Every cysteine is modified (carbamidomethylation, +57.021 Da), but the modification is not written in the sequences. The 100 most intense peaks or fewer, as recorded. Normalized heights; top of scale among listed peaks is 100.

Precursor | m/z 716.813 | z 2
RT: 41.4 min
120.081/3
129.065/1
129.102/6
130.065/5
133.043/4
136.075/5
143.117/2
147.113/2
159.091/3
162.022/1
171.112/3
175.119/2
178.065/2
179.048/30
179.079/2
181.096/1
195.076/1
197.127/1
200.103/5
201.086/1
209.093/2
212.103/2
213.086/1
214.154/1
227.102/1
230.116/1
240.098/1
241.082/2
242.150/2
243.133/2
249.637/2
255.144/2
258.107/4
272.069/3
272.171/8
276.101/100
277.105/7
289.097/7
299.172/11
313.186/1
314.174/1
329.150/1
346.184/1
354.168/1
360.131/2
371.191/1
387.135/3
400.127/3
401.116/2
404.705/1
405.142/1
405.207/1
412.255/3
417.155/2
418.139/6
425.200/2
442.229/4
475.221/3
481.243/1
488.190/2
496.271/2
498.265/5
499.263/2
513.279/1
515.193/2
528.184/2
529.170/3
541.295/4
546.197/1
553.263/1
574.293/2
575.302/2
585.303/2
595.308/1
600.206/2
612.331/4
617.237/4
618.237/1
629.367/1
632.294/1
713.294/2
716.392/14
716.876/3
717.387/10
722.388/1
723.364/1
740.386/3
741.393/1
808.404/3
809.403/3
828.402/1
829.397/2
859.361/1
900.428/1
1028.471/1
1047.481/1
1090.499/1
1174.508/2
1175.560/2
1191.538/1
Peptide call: VAQLEAQCQEPC (0.99)
Mods: only the fixed ones
Monoisotopic mass: 1431.6123 Da
Species: Homo sapiens
Precursor neutral mass: 1431.611 Da
Peptide ends: one end was not made by the enzyme
Assigned peaks:
immonium C(cam)	133.043
a2	143.117
b2	171.112
y1	179.048
int. AQ	200.103
int. EA	201.086
int. EP-H2O	209.093
int. QL-CO	214.154
int. EP	227.102
int. QE-H2O	240.098
int. QL	242.150
int. LE	243.133
int. QE	258.107
y2	276.101
y2+i	277.105
int. QC	289.097
b3	299.172
int. AQL	313.186
int. AQC	360.131
int. QLE	371.191
y3-H2O	387.135
int. CQE-H2O	400.127
y3	405.142
b4	412.255
int. QCQ	417.155
int. CQE	418.139
int. AQLE	442.229
int. AQCQ	488.190
y4-H2O	515.193
b5	541.295
int. QCQE	546.197
b6-NH3	595.308
b6	612.331
b7-H2O	722.388
b7-NH3	723.364
b7	740.386
b7+i	741.393
b8	900.428
b9	1028.471

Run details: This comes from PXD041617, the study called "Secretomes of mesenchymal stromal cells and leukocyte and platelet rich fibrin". The sample comes from Homo sapiens. Sample details: material: L-PRF conditioned medium; extract: conditioned medium, 3 kDa ultrafiltration. The peptides result from digestion with trypsin. The instrument was LTQ Orbitrap Elite, and the fragmentation method was HCD.